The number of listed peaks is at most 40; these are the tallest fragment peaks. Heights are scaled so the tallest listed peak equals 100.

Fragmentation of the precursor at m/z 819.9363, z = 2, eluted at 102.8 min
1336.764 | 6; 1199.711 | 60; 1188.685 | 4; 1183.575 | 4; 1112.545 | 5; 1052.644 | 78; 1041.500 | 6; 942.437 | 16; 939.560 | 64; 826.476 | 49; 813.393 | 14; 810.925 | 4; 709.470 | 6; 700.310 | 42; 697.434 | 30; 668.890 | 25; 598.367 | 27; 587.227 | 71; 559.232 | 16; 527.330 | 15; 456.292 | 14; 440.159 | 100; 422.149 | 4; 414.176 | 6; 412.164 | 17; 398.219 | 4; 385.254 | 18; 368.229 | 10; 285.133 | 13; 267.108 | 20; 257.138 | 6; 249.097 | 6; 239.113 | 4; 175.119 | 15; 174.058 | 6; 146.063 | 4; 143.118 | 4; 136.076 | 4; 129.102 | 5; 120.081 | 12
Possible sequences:
1. (ac)-MEHFLLEVAAAPLR (prob. 99%)
Mass error: -1.2 ppm; Bonds covered: 12 of 13; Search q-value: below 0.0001; From protein: Midasin (MDN1, Q9NU22); Organism: Homo sapiens; Order taken from the database: P12-L13
Matched peaks: imm. F = 120.081; a1 = 146.063; b1 = 174.058; y1 = 175.119; int EH-28 = 239.113; int EH-18 = 249.097; int HF-28 = 257.138; int EH = 267.108; int HF = 285.133; y3-17 = 368.229; y3 = 385.254; int HFL = 398.219; a3 = 412.164; int EHF = 414.176; b3-18 = 422.149; b3 = 440.159; y4 = 456.292; y5 = 527.330; a4 = 559.232; b4 = 587.227; y6 = 598.367; y12^2+ = 668.890; y7 = 697.434; b5 = 700.310; precursor-18^2+ = 810.925; b6 = 813.393; y8 = 826.476; y9 = 939.560; b7 = 942.437; b8 = 1041.500; y10 = 1052.644; b9 = 1112.545; b10 = 1183.575; y11 = 1199.711; y12 = 1336.764

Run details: Derived from Homo sapiens. The sample: strain: HEK293; material: cell lysate; extract: GFP-Trap affinity pull-down. The peptides come from proteins digested with trypsin. Data were collected with HCD fragmentation on Q Exactive HF-X.